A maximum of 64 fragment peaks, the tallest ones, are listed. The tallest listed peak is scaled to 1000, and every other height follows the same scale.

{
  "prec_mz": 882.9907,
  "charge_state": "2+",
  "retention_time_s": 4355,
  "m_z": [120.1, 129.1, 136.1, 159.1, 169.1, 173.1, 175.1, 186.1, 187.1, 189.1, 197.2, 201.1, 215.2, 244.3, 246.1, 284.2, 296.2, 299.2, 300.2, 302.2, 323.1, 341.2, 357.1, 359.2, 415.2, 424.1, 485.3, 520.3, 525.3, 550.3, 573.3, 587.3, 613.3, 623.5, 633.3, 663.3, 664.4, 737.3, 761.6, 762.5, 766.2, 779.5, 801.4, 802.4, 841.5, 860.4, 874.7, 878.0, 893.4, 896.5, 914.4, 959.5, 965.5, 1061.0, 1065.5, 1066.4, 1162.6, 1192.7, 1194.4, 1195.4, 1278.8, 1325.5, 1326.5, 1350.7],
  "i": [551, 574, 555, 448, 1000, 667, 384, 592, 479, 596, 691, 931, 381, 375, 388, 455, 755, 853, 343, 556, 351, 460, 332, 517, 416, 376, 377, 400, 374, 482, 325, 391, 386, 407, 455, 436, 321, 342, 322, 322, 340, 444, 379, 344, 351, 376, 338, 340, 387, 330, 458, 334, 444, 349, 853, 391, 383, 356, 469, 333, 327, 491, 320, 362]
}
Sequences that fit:
1. LSITGTYDLKSVLGQLG 90%
PTMs: none | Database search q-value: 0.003 | Protein: Alpha-1-antitrypsin (SERPINA1, P01009) | Residues: 315-331 | Organism: Homo sapiens | Specificity: one end was not made by the enzyme | Order taken from the database: L1-S2, I3-T4, G5-T6, Y7-D8, K10-V12, L13-Q15, L16-G17
Explained peaks:
189.1,y2 +LG
801.4,y8
914.4,y9 +L
1192.7,y11 +YD
1350.7,y13 +GT
201.1,b2 +LS
415.2,b4 +IT
573.3,b6 +GT
1278.8,b12
299.2,y3-H2O
296.2,b3-H2O
173.1,a2
136.1,imm(Y)

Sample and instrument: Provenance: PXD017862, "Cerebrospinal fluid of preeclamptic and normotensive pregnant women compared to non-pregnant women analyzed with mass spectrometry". Taxon: Homo sapiens. The sample: material: cerebrospinal fluid. Proteolysis: trypsin. For these measurements the instrument was Orbitrap Fusion Lumos and fragmentation was done by HCD. Fragment tolerance: 0.5 m/z.